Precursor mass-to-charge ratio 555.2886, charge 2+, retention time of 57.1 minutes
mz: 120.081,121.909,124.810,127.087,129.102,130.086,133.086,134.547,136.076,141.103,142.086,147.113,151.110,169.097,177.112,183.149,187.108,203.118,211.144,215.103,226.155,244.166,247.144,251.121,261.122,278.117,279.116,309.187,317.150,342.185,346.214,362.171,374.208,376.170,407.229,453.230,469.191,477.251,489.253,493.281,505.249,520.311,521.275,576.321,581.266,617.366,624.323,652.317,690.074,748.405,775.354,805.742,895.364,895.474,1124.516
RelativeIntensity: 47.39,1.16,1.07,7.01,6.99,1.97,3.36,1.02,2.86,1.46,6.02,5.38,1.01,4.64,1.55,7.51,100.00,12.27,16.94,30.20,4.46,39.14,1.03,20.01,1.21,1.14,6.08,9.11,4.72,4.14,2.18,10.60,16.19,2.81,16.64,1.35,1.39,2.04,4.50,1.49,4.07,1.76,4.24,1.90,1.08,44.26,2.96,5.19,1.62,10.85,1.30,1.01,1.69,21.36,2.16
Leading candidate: DVFMPLYPK
Estimated confidence: 0.99
Close rivals: -
PTMs: none
Elemental formula: C54H80N10O13S
Calculated monoisotopic mass: 1108.5627 Da
Precursor error: -0.1 ppm
Intensity explained: 85%
Species: Homo sapiens
Marked peaks: 120.08 [immonium F], 129.10 [y1-H2O], 130.09 [y1-NH3], 136.08 [immonium Y], 147.11 [y1], 183.15 [int(PL-CO)], 187.11 [a2], 211.14 [int(PL)], 215.10 [b2], 226.16 [y2-H2O], 244.17 [y2], 247.14 [int(VF)], 251.12 [int(FM-CO)], 261.12 [int(YP)], 279.12 [int(FM)], 309.19 [y5++], 342.19 [int(MPL)], 362.17 [b3], 374.21 [int(PLY)], 376.17 [int(FMP)], 407.23 [y3], 489.25 [int(FMPL)], 505.25 [int(MPLY)], 520.31 [y4], 617.37 [y5], 748.41 [y6], 895.47 [y7]

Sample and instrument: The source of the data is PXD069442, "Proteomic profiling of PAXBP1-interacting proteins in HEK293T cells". The sample was sourced from Homo sapiens. Conditions of this sample: strain: HEK293T; material: cells; extract: in-gel tryptic digest of gel slices. Digest: trypsin. MS instrument: Orbitrap Fusion | fragmentation: HCD.